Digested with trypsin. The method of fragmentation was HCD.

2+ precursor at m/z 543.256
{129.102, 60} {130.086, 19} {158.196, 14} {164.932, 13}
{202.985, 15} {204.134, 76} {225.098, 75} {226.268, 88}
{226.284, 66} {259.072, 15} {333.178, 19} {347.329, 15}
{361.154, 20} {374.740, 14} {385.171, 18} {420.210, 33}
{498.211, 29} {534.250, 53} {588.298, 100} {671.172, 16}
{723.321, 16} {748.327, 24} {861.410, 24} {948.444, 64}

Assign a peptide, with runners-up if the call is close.
* HSLC[+57.0215]PASEGK 99%

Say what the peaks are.
129.102 (y1-H2O); 130.086 (y1-NH3); 204.134 (y2); 225.098 (b2); 333.178 (y3); 361.154 (int SLC[+57.0215]); 385.171 (int PASE); 420.210 (y4); 498.211 (b4); 534.250 (prec-H2O 2+); 588.298 (y6); 748.327 (y7); 861.410 (y8); 948.444 (y9)

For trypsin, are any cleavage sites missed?
Missed sites: 0.

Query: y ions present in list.
y2, y3, y4, y6, y7, y8 and y9.

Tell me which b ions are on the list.
b2 and b4.

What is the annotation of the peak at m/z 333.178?
m/z 333.178 represents y3, namely the last 3 residues (EGK), charge 1+.